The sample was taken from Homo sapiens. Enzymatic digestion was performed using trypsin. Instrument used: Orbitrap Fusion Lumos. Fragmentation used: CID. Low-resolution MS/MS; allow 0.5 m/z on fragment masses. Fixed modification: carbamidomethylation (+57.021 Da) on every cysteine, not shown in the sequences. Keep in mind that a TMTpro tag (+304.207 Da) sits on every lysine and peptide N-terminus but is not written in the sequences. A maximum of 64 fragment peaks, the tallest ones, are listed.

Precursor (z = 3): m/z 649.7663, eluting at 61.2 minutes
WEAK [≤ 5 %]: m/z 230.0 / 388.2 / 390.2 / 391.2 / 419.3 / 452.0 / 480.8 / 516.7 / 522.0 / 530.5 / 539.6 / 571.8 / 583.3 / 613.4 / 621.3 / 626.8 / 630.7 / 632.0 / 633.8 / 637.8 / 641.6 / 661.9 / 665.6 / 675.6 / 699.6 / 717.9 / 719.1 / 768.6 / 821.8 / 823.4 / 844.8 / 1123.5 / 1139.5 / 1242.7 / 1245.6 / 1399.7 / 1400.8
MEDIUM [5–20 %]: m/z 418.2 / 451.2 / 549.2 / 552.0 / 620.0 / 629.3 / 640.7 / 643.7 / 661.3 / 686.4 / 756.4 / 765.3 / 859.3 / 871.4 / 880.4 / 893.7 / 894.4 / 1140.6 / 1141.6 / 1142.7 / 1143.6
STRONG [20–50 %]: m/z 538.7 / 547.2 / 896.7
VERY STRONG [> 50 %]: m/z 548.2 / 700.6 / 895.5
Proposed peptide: LEPKPIIPK (almost certain, 99%)
Mods: only the fixed ones
Calculated monoisotopic mass: 1946.2750 Da
Precursor mass error: +1.1 ppm
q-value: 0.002
Protein: Junctophilin-2 (JPH2, Q9BR39)
Species: Homo sapiens
Measured neutral mass: 1946.277 Da
Ion assignments: a1 at 390.2; b1 at 418.2; b1 M+1 at 419.3; y1 at 451.2; b4^2 at 538.7; b2 at 547.2; y2 at 548.2; y2 M+1 at 549.2; y3 at 661.3; b7^2 or y7^2 at 700.6; y8^2 at 765.3; y5 at 871.4; b7 at 1399.7; y7 at 1400.8